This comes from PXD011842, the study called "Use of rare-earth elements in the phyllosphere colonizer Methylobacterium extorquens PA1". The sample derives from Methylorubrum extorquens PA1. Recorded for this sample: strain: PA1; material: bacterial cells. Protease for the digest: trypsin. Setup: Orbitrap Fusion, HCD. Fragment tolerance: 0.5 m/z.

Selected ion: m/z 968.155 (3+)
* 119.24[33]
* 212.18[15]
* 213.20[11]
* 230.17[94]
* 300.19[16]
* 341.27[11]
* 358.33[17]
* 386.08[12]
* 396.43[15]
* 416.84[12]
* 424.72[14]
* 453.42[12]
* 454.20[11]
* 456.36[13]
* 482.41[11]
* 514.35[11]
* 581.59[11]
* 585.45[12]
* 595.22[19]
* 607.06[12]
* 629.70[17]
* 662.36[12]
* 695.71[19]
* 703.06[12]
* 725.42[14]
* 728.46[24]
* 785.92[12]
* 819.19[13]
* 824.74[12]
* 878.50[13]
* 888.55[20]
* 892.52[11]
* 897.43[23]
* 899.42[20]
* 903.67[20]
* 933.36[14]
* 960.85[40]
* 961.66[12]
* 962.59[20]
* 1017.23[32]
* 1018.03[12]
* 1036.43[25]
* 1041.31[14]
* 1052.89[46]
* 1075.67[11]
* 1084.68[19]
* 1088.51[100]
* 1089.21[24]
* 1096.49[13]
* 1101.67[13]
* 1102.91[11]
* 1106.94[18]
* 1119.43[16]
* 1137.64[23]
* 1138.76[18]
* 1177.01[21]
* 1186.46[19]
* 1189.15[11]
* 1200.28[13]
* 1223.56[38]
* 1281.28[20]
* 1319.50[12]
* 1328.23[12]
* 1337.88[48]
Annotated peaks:
y16++	903.67
y17++	960.85
y18++	1017.23
y19++	1052.89
y20++	1088.51
y21++	1137.64
y23++	1223.56
b2	230.17
b2-H2O	212.18
b15++ or b7	728.46
Ranking:
* TQLDGNVAALNAETGETVWKVENSDIK: 90%
Mods: none; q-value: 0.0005; Observed mass: 2901.443 Da